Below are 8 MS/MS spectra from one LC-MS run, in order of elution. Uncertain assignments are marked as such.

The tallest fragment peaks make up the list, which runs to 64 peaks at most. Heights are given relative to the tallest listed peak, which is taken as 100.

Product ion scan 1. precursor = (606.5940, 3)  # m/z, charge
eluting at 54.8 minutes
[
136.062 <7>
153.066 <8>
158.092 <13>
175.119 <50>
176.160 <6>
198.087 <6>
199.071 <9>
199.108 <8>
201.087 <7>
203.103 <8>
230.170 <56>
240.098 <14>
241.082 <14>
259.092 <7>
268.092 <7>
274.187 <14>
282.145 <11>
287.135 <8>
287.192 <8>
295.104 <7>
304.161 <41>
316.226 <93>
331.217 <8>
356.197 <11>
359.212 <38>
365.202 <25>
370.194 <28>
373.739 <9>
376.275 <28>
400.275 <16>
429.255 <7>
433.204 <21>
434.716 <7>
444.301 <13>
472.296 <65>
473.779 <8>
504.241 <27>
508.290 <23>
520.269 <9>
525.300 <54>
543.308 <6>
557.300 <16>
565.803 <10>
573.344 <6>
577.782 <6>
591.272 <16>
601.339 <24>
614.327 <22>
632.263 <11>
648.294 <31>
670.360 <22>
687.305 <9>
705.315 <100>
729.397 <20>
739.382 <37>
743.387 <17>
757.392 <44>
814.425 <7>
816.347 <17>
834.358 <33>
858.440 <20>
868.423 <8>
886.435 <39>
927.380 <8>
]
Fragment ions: y1 (175.119), y2 (304.161), y3 (433.204), y4 (504.241), y5 (591.272), y6 (648.294), y7 (705.315), y8 (834.358), b1 (359.212), b2 (472.296), b3 (601.339), y1-NH3 (158.092), y2-NH3 (287.135), y7-H2O (687.305), y8-H2O (816.347), b4-H3PO4 (670.360), b5-H3PO4 (757.392), b6-H3PO4 (886.435), a1 (331.217), a2 (444.301), a3 (573.344), internal-AE (201.087), internal-EE-H2O (241.082), internal-EE (259.092), intact tag (230.170)
Match: (tmt)-ELES(ph)SEEGGSAEER, probability 65%; or (tmt)-ELESS(ph)EEGGSAEER, probability 35%

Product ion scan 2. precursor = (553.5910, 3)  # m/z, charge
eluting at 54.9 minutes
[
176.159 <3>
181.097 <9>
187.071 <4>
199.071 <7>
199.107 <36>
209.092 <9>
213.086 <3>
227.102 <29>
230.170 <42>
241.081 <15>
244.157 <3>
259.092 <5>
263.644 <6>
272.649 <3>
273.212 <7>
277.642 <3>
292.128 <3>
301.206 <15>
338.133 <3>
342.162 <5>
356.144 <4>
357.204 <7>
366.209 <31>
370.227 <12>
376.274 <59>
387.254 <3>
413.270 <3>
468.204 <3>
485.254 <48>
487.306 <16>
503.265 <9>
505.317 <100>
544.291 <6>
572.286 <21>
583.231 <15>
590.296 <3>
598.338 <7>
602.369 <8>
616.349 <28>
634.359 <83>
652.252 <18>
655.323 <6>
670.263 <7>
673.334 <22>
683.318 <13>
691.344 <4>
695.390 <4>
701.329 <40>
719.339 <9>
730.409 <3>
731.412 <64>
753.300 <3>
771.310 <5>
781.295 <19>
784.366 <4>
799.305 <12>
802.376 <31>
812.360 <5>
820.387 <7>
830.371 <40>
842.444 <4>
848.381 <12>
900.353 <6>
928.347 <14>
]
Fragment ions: y1 (376.274), y2 (505.317), y3 (634.359), y4 (731.412), y4++ (366.209), b1 (301.206), b2 (468.204), b3 (583.231), b4 (670.263), b5 (799.305), b6 (928.347), y2-H2O (487.306), y2-H2O++ (244.157), y3-H2O (616.349), y4-H2O++ (357.204), y5-H2O (842.444), b2-H3PO4 (370.227), b3-H3PO4 (485.254), b4-H3PO4 (572.286), b4-H2O (652.252), b5-H3PO4 (701.329), b5-H2O (781.295), b6-H3PO4 (830.371), a1 (273.212), a5 (771.310), a6 (900.353), internal-EP-CO (199.107), internal-EP-H2O (209.092), internal-EP (227.102), internal-EE-H2O (241.081), internal-EE (259.092), internal-EEP-H2O (338.133), internal-EEP (356.144), intact tag (230.170)
Match: (tmt)-AS(ph)DSEEPEEK(tmt), probability 99%

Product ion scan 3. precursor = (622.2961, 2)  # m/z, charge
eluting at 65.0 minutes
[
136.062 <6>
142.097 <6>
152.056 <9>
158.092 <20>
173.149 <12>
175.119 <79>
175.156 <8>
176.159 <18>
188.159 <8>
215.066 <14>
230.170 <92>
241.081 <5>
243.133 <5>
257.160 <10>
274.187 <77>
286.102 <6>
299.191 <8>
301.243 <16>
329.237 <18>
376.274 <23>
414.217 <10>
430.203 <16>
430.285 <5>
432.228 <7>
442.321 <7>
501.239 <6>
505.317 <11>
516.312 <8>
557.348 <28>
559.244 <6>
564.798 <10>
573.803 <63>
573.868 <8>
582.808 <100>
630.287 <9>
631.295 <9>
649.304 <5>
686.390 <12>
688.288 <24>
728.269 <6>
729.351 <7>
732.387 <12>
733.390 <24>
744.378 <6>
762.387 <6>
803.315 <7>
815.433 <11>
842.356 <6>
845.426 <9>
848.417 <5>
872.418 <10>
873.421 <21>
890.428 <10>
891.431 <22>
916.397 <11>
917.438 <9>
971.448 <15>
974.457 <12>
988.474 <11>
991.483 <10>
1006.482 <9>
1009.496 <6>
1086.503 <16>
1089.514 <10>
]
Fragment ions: y1 (175.119), y2 (274.187), y4 (516.312), y6 (732.387), b4 (728.269), y1-NH3 (158.092), y2-NH3 (257.160), b2-H3PO4 (414.217), b4-H3PO4 (630.287), b6-H3PO4 (872.418), intact tag (230.170)
Match: (tmt)-S(ph)DSELEVR, probability 80%; or (tmt)-SDS(ph)ELEVR, probability 10%

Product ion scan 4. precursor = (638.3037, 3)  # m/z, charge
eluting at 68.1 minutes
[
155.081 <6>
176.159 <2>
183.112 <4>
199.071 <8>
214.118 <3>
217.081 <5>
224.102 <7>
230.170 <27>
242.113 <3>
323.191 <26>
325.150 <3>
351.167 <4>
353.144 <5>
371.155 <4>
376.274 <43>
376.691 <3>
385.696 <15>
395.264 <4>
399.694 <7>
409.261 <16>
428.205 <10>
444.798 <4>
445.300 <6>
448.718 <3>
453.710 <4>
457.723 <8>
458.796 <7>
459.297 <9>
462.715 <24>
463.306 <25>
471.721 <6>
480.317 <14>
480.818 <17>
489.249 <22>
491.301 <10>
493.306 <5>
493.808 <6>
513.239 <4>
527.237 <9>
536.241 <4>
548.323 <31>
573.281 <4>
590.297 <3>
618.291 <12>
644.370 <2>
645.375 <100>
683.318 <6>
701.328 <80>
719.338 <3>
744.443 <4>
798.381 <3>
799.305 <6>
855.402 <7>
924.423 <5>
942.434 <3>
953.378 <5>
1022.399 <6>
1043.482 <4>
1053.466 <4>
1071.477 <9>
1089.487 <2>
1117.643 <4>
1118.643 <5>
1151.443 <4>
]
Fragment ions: y1 (376.274), y2 (491.301), y3 (548.323), y4 (645.375), y4++ (323.191), y5 (744.443), b3 (489.249), b4 (618.291), b5 (799.305), b7 (953.378), b5-H3PO4 (701.328), b6-H3PO4 (798.381), b7-H3PO4 (855.402), b8-H3PO4 (942.434), b8-H2O (1022.399), b9-H3PO4 (1071.477), b9-H2O (1151.443), a4 (590.297), internal-PG (155.081), internal-SE-H2O (199.071), internal-SE (217.081), internal-PGS-H2O (224.102), internal-PGS (242.113), internal-PGSE (371.155), intact tag (230.170)
Match: (tmt)-SGDET(ph)PGSEVPGDK(tmt), probability 99%

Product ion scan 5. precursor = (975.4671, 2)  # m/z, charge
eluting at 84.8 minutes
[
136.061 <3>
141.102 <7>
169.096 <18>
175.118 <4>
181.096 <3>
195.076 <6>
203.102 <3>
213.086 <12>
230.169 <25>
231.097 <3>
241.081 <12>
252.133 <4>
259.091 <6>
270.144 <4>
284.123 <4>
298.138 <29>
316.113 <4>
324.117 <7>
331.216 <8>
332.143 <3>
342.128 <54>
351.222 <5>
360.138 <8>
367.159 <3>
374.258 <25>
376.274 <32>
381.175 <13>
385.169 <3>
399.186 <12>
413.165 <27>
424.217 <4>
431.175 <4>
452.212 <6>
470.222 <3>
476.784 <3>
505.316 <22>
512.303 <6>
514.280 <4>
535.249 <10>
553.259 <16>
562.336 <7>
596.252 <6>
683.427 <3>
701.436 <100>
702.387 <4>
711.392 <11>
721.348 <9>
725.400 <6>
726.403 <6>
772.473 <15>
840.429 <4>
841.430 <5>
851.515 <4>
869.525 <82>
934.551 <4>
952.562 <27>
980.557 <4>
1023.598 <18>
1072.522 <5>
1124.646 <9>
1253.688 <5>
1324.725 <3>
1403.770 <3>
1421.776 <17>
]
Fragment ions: y1 (376.274), y2 (505.316), y4 (701.436), y5 (772.473), y6 (869.525), b2 (259.091), b3 (360.138), b4 (431.175), y4-H2O (683.427), y6-H2O (851.515), y7-H3PO4 (952.562), y8-H3PO4 (1023.598), y8-H3PO4++ (512.303), y9-H3PO4 (1124.646), y10-H3PO4 (1253.688), y11-H3PO4 (1324.725), y12-H3PO4 (1421.776), y12-H3PO4++ (711.392), b2-H2O (241.081), b3-H2O (342.128), b4-H2O (413.165), a2 (231.097), a3 (332.143), internal-AP-CO (141.102), internal-AP (169.096), internal-TAP-H2O (252.133), internal-TAP (270.144), internal-PAE (298.138), internal-ETAP (399.186), internal-PAETA (470.222), intact tag (230.169)
Match: (ac)-SETAPAETAT(ph)PAPVEK(tmt), probability 99%

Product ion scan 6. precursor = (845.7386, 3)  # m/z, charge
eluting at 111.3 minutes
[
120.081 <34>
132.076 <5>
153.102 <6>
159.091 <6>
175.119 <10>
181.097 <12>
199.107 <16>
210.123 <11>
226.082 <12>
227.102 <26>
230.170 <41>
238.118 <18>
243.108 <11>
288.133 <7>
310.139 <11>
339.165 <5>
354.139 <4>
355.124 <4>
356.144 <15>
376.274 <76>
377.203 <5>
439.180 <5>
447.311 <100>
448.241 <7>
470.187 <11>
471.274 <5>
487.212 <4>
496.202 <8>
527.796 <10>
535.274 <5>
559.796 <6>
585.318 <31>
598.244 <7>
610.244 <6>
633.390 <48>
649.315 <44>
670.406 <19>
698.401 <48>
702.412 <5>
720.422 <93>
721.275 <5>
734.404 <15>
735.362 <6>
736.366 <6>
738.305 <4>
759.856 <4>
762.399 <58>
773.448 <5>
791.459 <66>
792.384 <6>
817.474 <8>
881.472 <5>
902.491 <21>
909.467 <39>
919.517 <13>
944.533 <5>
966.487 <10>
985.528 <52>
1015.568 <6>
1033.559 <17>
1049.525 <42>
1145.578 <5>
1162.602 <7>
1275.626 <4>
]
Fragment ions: y1 (376.274), y2 (447.311), y3 (633.390), y4 (720.422), y5 (791.459), y6 (919.517), y7 (1033.559), y8 (1162.602), b1 (377.203), b2 (448.241), b3 (535.274), b4 (649.315), b5 (762.399), b6 (909.467), b7 (966.487), y4-H2O (702.412), y5-H2O (773.448), y6-NH3 (902.491), y8-NH3 (1145.578), y11-H3PO4++ (736.366), b3-CH4SO (471.274), b4-CH4SO (585.318), b5-CH4SO (698.401), b8-H3PO4 (1049.525), b10-H3PO4 (1275.626), a5 (734.404), a6 (881.472), internal-PE-CO (199.107), internal-PE (227.102), internal-NQ (243.108), internal-PEE (356.144), internal-PEEN (470.187), internal-PEENQ (598.244), immonium F (120.081), immonium W (159.091), intact tag (230.170)
Match: (tmt)-M(ox)ASNIFGT(ph)PEENQASWAK(tmt), probability 99%

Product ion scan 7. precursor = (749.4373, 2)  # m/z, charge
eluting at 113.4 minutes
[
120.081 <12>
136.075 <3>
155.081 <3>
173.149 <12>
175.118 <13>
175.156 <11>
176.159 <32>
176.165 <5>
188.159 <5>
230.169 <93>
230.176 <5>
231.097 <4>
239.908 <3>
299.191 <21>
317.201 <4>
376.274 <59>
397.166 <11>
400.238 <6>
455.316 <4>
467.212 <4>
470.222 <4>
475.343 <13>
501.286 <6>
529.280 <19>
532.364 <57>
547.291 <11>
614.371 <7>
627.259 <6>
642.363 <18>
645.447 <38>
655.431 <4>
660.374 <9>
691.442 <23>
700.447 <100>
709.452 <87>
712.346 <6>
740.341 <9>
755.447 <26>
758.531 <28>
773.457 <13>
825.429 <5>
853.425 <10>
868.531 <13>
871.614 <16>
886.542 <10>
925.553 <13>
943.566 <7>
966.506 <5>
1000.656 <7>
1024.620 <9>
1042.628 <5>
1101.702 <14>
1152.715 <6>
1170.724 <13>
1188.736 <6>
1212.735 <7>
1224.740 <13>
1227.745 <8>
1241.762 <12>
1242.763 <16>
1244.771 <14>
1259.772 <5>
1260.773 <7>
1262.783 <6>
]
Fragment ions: y1 (376.274), y2 (475.343), y3 (532.364), y4 (645.447), y5 (758.531), y6 (871.614), y7 (1000.656), y8 (1101.702), b1 (397.166), b3 (627.259), b4 (740.341), b5 (853.425), b6 (966.506), b2-H3PO4 (400.238), b3-H3PO4 (529.280), b4-H3PO4 (642.363), b5-H3PO4 (755.447), b6-H3PO4 (868.531), b7-H3PO4 (925.553), b8-H3PO4 (1024.620), a2 (470.222), a4 (712.346), a5 (825.429), p-H3PO4++ (700.447), internal-TE (231.097), intact tag (230.169)
Match: (tmt)-S(ph)TELLLGVK(tmt), probability 98%

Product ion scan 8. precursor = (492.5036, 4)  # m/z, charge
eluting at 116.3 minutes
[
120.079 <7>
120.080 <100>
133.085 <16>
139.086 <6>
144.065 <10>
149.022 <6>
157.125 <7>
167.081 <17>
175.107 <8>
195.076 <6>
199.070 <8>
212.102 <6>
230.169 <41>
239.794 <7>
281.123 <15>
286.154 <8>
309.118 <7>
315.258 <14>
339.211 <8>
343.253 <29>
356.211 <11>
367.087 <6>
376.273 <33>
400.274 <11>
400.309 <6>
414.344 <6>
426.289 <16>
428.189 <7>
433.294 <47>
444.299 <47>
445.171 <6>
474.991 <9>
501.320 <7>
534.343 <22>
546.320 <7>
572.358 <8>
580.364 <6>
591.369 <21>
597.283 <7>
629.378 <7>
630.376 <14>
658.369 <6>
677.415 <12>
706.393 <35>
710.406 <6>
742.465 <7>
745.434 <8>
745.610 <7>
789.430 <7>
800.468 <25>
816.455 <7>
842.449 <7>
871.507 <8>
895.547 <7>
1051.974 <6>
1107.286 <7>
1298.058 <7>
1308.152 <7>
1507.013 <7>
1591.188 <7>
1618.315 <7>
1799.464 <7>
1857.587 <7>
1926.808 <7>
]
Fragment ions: y1 (376.273), y2 (433.294), y3 (534.343), y5 (745.434), b1 (343.253), b2 (444.299), b3 (591.369), b4 (706.393), y4-H2O (630.376), b2-H2O (426.289), b5-H2O (789.430), a1 (315.258), internal-PN (212.102), immonium F (120.080), intact tag (230.169)
Match: (tmt)-LTFDTTFS(ph)PNTGK(tmt), probability 80%; or (tmt)-LTFDTT(ph)FSPNTGK(tmt), probability 15%; or (tmt)-LTFDT(ph)TFSPNTGK(tmt), probability 5%

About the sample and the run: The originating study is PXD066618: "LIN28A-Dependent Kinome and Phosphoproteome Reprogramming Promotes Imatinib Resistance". Taxon: Homo sapiens. The study compares the proteome and phosphoproteome of the K562 chronic myeloid leukemia cell line with an imatinib-resistant derivative (ImR), cultured with or without imatinib, to find mediators of tyrosine kinase inhibitor resistance. Further TMT plexes compare ImR cells with LIN28A shRNA knockdown against scrambled control, and K562 cells overexpressing LIN28A against empty vector. Each run is a high-pH fraction of one multiplexed TMT-11plex pool, so conditions are mixed within each run. Sample conditions: material: cells; medium: IMDM with GlutaMAX and 10% fetal bovine serum; extract: pSer/pThr phosphopeptides (Ti4+-IMAC). The enzyme used for digestion was trypsin. How were the spectra acquired? On Q Exactive Plus, using HCD.